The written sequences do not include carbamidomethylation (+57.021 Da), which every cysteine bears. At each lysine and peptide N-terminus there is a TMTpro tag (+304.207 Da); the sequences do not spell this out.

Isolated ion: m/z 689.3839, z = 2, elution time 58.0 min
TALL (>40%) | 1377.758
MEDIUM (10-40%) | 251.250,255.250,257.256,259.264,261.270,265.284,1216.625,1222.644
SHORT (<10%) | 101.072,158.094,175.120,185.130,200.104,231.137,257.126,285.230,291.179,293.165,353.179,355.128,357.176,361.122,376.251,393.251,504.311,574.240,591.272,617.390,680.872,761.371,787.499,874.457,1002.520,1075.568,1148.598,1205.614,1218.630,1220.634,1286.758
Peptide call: AQLAVCQQR
How sure: strong
Molecular formula: C51[13C]7H101N17[15N]2O17S
Mass error: +1.0 ppm
Bond coverage: 6 of 8
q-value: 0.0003
Neutral mass: 1376.753 Da
Residues the ladder does not order: A4-V5, C6-Q7
Identified fragments:
1377.76 parent
175.12 y1
787.50 b5
1002.52 y8
504.31 b2
761.37 y6
158.09 y1-NH3
874.46 y7
617.39 b3
376.25 b1
1075.57 b7
680.87 parent-NH3++
101.07 immonium Q
591.27 y4
574.24 y4-NH3

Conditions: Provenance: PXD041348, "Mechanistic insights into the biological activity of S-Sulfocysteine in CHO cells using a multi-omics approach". Material from Cricetulus griseus was analysed. Recorded for this sample: run type: fraction series; strain: CHO-K1 GS; material: cells; extract: tryptic peptides, high pH reversed-phase fraction; fraction: fraction 3. Cleavage enzyme: trypsin. The instrument was timsTOF Pro.